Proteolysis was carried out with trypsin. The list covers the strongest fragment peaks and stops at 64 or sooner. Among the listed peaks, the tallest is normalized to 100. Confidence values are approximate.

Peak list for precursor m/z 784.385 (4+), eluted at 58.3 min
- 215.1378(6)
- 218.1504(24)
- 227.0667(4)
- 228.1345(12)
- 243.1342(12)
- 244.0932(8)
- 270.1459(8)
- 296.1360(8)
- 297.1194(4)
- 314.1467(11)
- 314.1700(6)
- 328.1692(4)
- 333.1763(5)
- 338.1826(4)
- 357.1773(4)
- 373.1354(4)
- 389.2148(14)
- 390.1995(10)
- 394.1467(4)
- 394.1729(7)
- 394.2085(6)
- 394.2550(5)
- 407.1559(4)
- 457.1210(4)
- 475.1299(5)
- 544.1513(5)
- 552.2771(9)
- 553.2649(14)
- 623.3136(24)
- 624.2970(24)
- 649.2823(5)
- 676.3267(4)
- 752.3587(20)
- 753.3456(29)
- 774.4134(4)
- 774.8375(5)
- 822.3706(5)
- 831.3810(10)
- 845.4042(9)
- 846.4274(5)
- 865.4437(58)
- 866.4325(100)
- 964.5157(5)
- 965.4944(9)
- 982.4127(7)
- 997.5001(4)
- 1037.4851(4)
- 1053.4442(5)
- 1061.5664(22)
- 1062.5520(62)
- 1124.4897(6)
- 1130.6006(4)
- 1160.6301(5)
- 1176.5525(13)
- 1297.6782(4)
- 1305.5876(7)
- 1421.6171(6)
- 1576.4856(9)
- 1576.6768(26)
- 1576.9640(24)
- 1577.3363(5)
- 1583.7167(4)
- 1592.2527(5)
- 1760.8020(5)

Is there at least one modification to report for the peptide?
No, none.

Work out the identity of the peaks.
218.1504 -> y2 +AK, 389.2148 -> y4 +GN, 552.2771 -> y5 +Y, 623.3136 -> y6 +A, 752.3587 -> y7 +E, 865.4437 -> y8 +L, 964.5157 -> y9 +V, 1061.5664 -> y10 +P, 475.1299 -> b4, 1305.5876 -> b12, 774.8375 -> b14++ +DQ, 831.3810 -> b15++ +I, 1037.4851 -> b19++, 227.0667 -> b2-H2O, 457.1210 -> b4-H2O, 544.1513 -> b5-H2O, 822.3706 -> b15-H2O++, 314.1467 -> int QAN, 314.1700 -> int LEA, 357.1773 -> int DQI, 373.1354 -> int EDQ

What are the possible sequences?
EDDDSSKKGTLEDQIVQANPVLEAYGNAK, probability 0.99

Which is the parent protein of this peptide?
Paramyosin (A0A3Q0KIP4), residues 199 to 227 (not unique: other genes encoding it, 2).